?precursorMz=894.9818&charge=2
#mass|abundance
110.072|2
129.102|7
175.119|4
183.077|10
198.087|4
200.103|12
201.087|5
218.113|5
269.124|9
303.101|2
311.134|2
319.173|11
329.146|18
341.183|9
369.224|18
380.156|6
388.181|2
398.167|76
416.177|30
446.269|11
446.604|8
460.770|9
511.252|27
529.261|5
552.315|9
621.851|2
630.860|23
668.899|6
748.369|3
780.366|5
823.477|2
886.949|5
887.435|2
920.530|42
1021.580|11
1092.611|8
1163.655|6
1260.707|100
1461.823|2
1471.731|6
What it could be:
#1 (ac)-SAQSLPAATPPTQKPPR (prob. 0.99)
Chemical formula: C78H129N23O25; Share of listed intensity explained: 82%; Bonds covered: 11 of 16; Species: Homo sapiens
Fragment ions: y1 (175.12); y3 (369.22); y7 (823.48); y8 (920.53); y8++ (460.77); y9 (1021.58); y10 (1092.61); y11 (1163.66); y12 (1260.71); y12++ (630.86); b2 (201.09); b3 (329.15); b4 (416.18); b5 (529.26); y12-H2O++ (621.85); b2-H2O (183.08); b3-H2O (311.13); b4-H2O (398.17); b5-H2O (511.25); a4 (388.18); internal AQ (200.10); internal PAAT (341.18); internal PPTQK (552.32)

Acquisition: The sample material stems from Homo sapiens. Sample details: material: kidney tissue; method: LC-MS/MS, Q Exactive HF. The digestion used trypsin. Note that fragmentation was by HCD.